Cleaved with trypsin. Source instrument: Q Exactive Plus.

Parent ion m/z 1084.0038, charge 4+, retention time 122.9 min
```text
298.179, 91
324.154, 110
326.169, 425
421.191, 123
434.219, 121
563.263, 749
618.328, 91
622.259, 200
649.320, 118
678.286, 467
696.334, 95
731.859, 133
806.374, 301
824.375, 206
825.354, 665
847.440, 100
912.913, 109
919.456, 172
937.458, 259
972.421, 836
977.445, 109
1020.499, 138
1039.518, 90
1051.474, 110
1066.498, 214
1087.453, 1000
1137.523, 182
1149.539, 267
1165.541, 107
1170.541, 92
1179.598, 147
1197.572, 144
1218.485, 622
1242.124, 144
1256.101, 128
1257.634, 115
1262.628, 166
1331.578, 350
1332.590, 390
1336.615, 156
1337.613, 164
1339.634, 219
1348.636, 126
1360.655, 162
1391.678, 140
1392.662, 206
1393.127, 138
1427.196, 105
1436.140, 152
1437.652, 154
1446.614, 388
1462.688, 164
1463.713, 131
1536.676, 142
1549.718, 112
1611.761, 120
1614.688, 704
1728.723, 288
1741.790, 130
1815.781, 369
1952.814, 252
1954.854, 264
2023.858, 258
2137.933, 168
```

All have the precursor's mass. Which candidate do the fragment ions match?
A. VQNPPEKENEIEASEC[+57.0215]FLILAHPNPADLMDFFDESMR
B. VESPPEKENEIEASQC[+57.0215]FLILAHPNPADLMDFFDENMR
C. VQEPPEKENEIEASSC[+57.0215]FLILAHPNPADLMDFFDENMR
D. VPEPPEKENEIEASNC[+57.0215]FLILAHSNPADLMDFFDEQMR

D - VPEPPEKENEIEASNC[+57.0215]FLILAHSNPADLMDFFDEQMR. How many b and y ions match? 1 for A, 0 for B, 1 for C and 26 for D.

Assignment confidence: very high
Fragment ions:
298.179 → a_3
324.154 → int PEP
326.169 → b_3
421.191 → int C[+57.0215]FL
434.219 → y_3
563.263 → y_4
649.320 → b_6
678.286 → y_5
696.334 → b_12^2+
731.859 → b_13^2+
825.354 → y_6
972.421 → y_7
977.445 → b_17-NH3^2+
1020.499 → b_9
1087.453 → y_8
1149.539 → b_10
1218.485 → y_9
1262.628 → b_11
1331.578 → y_10
1332.590 → y_10 isotope
1336.615 → y_34^3+
1391.678 → b_12
1436.140 → y_24^2+
1446.614 → y_11
1462.688 → b_13
1549.718 → b_14
1614.688 → y_13
1728.723 → y_14
1815.781 → y_15
1952.814 → y_16
2023.858 → y_17